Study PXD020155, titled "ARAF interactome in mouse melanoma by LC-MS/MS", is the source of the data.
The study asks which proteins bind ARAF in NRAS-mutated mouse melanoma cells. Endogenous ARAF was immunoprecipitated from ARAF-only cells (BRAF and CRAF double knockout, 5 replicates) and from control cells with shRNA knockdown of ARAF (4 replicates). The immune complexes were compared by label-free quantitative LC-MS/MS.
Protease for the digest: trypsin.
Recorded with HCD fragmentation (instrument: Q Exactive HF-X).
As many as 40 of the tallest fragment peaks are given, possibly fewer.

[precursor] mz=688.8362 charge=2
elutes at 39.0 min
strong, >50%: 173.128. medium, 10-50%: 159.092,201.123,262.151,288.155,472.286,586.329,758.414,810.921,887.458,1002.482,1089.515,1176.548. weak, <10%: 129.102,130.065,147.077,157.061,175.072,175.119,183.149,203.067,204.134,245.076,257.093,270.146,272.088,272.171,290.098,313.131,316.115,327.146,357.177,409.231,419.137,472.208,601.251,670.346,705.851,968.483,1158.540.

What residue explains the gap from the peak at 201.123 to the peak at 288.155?
The gap equals 87.032 and corresponds to serine (S), which has a residue mass of 87.032.

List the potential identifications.
SLSSDEATNPISR
Chance of being right: 99%

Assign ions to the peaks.
mz,ion
147.077,internal-SS-CO
157.061,internal-SS-H2O
173.128,a(2)
175.072,internal-SS
175.119,y(1)
201.123,b(2)
203.067,internal-SD
245.076,internal-DE
262.151,y(2)
270.146,b(3)-H2O
272.088,internal-SSD-H2O
288.155,b(3)
290.098,internal-SSD
316.115,internal-DEA
357.177,b(4)-H2O
419.137,internal-SSDE
472.208,b(5)-H2O
472.286,y(4)
586.329,y(5)
601.251,b(6)-H2O
670.346,y(6)-NH3
758.414,y(7)
887.458,y(8)
1002.482,y(9)
1089.515,y(10)
1158.540,y(11)-H2O
1176.548,y(11)

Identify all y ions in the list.
y1, y2, y4, y5, y7, y8, y9, y10 and y11.

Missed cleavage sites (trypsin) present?
Missed cleavages: none.

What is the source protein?
FMR1-interacting protein NUFIP2 (Nufip2, Q5F2E7), residues 111 to 123.